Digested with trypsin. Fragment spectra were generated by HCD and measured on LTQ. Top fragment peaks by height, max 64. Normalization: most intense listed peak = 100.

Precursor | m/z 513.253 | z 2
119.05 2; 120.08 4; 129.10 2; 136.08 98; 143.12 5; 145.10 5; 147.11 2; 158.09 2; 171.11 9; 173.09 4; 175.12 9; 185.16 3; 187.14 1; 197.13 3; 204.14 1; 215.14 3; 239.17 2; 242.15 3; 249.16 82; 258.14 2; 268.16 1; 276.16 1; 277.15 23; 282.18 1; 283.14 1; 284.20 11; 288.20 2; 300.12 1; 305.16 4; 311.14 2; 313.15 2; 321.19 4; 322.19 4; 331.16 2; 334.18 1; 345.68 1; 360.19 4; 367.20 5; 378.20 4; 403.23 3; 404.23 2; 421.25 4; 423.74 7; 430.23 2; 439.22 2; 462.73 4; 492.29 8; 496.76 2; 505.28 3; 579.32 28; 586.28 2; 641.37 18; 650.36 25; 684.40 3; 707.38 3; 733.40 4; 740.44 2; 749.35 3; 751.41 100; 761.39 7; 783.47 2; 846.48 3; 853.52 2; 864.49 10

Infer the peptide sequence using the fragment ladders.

For the precursor at m/z 513.253 in charge state 2+, the neutral mass is 1024.491 Da.

Stepping through the y ions from the C-terminus, beginning from water plus a proton (19.018):
y1 147.11: +128.09 = K
y2 276.16: +129.05 = E
y3 439.22: +163.06 = Y
y4 586.28: +147.06 = F
y5 749.35: +163.07 = Y
The gap from the last y ion to the whole peptide (MH+) is 276.15, which corresponds to a gap that could be L/I + Y

These steps get as far as <276.15>YFYEK, leaving the gaps open.

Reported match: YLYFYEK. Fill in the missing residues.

276.15 = YL (calculated 276.147)
The peptide's calculated mass is 1024.491 Da.

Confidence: very high
Peak assignments: y1 +K at 147.11, y2 +E at 276.16, y3 +Y at 439.22, y4 +F at 586.28, y5 +Y at 749.35, b2 +YL at 277.15, y1-H2O at 129.10, y2-H2O at 258.14, a2 at 249.16, immonium F at 120.08, immonium Y at 136.08